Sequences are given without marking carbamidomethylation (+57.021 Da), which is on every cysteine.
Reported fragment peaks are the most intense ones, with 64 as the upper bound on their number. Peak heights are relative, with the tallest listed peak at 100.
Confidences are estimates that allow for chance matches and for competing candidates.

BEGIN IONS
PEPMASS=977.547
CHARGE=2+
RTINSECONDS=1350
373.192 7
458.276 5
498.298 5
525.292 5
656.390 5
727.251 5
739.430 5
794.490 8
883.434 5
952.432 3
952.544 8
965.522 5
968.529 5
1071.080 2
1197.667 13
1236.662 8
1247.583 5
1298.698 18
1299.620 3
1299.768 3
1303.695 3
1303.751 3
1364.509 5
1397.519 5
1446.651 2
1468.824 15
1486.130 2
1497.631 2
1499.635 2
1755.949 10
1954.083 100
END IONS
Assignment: VVSSLGLTGSTASSLTAFKK
P(correct): 0.90
Lower-ranked matches: n/a
Modifications: none; Molecular formula: C86H148N22O29; Bond coverage: 6 of 19; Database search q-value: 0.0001; Precursor neutral mass: 1953.079 Da; Order taken from the database: S3-L5, G6-L7, G9-T11, A12-S13, S14-K20
Assignments: 656.390 (b7) | 739.430 (b8-H2O) | 794.490 (y7) | 952.544 (y9) | 968.529 (parent-H2O++) | 1197.667 (y12) | 1298.698 (y13) | 1468.824 (y15) | 1755.949 (y18) | 1954.083 (parent)

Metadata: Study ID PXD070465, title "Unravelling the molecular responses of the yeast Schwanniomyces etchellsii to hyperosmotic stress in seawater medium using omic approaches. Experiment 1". The digesting enzyme was trypsin. Data were collected on TripleTOF 6600+.